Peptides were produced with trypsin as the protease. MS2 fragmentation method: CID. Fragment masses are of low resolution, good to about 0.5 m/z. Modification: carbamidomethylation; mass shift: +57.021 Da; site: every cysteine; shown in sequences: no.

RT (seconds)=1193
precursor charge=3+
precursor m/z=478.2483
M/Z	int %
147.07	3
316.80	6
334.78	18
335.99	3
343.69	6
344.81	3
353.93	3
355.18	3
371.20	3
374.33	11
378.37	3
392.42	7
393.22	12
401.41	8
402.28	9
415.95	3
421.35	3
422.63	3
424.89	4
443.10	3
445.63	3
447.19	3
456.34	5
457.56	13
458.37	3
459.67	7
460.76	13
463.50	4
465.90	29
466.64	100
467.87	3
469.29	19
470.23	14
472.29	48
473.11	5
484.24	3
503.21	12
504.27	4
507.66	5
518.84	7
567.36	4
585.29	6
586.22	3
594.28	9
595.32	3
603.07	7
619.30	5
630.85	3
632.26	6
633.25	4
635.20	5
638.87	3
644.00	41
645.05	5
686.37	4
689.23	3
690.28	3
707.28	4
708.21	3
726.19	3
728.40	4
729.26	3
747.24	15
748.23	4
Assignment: RVVETTDEGEAVK
Match confidence: 99%
Modifications: none
Precursor error: +1.8 ppm
Cleavages seen: 7 of 12
Neutral mass: 1431.723 Da
Residues the ladder does not order: R1-E4, G9-A11
Fragment annotation:
147.07 y1+
334.78 b6-H2O++
374.33 y7++
401.41 b7++
465.90 b8++
466.64 y9-H2O++ or y9-NH3++
472.29 prec-H2O+++
484.24 b4+
503.21 y5+
504.27 y5+ 13C
585.29 b5+
594.28 b11++
632.26 y6+
644.00 b12++
686.37 b6+
747.24 y7+
748.23 y7+ 13C